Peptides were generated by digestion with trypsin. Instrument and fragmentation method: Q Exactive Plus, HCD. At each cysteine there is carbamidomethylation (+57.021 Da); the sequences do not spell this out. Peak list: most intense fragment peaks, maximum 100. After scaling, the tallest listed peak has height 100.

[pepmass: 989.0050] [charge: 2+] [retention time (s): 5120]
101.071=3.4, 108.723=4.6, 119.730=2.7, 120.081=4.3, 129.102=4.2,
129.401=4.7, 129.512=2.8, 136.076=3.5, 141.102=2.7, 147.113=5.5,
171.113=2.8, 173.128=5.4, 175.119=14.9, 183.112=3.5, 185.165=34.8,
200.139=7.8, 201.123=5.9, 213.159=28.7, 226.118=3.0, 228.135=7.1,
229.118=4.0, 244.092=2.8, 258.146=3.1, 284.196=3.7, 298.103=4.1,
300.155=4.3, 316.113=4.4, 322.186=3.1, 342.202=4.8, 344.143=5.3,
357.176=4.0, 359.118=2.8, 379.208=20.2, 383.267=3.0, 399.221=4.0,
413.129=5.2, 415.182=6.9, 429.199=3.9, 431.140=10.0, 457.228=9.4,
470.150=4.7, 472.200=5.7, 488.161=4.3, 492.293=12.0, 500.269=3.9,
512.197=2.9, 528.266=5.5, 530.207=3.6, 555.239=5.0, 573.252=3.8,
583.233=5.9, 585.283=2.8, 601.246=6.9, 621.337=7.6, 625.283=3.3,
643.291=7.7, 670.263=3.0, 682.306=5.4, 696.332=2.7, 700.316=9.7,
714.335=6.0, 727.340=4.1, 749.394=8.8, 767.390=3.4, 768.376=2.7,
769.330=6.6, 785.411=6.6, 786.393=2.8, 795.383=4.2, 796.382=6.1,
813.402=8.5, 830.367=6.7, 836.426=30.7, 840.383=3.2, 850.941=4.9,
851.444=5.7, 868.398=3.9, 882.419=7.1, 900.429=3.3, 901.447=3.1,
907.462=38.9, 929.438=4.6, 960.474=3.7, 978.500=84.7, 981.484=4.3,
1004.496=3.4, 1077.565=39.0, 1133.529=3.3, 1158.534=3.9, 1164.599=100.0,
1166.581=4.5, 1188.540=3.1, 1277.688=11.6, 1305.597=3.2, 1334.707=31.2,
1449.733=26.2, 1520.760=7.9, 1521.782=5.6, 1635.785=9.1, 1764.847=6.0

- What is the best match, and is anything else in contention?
  LVEDADGLSVAASQELGFR [very high]

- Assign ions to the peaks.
  101.07 (imm(Q)); 120.08 (imm(F)); 171.11 (GL internal); 173.13 (LS-CO internal); 175.12 (y1+); 183.11 (LS-H2O internal); 185.17 (a2+); 201.12 (LS internal); 213.16 (b2+); 229.12 (VE internal); 244.09 (ADG internal); 258.15 (GLS internal); 298.10 (EDA-H2O internal); 300.16 (ELG internal); 316.11 (EDA internal); 322.19 (y2+); 342.20 (b3+); 344.14 (VED internal); 357.18 (ADGL internal); 359.12 (DADG internal); 379.21 (y3+); 415.18 (VEDA internal); 431.14 (EDAD internal); 457.23 (b4+); 492.29 (y4+); 500.27 (a5+); 528.27 (b5+); 621.34 (y5+); 625.28 (b6-H2O+); 643.29 (b6+); 682.31 (b7-H2O+); 700.32 (b7+); 749.39 (y6+); 795.38 (b8-H2O+); 813.40 (b8+); 836.43 (y7+); 882.42 (b9-H2O+); 900.43 (b9+); 907.46 (y8+); 978.50 (y9+); 981.48 (b10-H2O+); 1077.57 (y10+); 1164.60 (y11+); 1277.69 (y12+); 1334.71 (y13+); 1449.73 (y14+); 1520.76 (y15+); 1635.79 (y16+); 1764.85 (y17+)

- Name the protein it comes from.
  MalT-like TPR region domain-containing protein (AXG93_1712s1240, A0A176W0G2), residues 258 to 276; number of other genes with the same peptide: 1.

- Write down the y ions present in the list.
  y1, y2, y3, y4, y5, y6, y7, y8, y9, y10, y11, y12, y13, y14, y15, y16 and y17.

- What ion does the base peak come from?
  m/z: 1164.599 | Ion: y11+ | Description: the last 11 residues (SVAASQELGFR), charge 1+